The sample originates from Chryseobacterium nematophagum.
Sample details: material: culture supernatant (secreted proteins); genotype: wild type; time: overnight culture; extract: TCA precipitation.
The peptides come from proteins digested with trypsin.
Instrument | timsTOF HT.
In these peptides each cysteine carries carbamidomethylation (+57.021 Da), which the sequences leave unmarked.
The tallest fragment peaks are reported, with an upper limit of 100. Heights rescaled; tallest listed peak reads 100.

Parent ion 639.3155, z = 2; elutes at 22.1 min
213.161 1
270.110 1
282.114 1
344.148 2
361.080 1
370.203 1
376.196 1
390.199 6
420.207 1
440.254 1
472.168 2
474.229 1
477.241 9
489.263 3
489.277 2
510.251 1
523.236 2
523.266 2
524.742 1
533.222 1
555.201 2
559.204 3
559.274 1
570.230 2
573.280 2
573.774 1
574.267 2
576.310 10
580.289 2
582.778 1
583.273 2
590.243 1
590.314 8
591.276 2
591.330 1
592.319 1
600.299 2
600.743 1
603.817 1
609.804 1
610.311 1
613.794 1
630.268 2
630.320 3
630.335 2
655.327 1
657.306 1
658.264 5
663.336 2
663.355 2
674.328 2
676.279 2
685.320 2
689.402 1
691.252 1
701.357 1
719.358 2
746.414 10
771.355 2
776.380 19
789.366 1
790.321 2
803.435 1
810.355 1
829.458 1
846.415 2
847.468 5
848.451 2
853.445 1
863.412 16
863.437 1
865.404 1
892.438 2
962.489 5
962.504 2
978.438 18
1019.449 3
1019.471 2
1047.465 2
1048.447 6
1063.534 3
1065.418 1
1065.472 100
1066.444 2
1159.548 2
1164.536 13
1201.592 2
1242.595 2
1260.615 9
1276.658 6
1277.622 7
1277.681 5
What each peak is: 390.199 y3 | 489.263 y4 | 590.314 y5 | 719.358 y6 | 776.380 y7 | 863.412 y8 | 978.438 y9 | 1065.472 y10 | 1164.536 y11 | 582.778 y11(2+) | 213.161 b2 | 559.274 b6 | 789.366 b8 | 1047.465 y10-H2O | 1048.447 y10-NH3 | 573.774 y11-H2O(2+) | 574.267 y11-NH3(2+) | 771.355 b8-H2O | 1277.622 parent
Proposed sequence: IVSDSGETVNT(+27.99)K
Probability: 90%
Other contenders: none
Modifications: formylation on T11
Molecular formula: C52H88N14O23
Calculated monoisotopic mass: 1276.6147 Da
Explained intensity: 56%
Backbone bonds with an ion: 9 of 11
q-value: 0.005
Order not fixed by the main ion series: N10-K12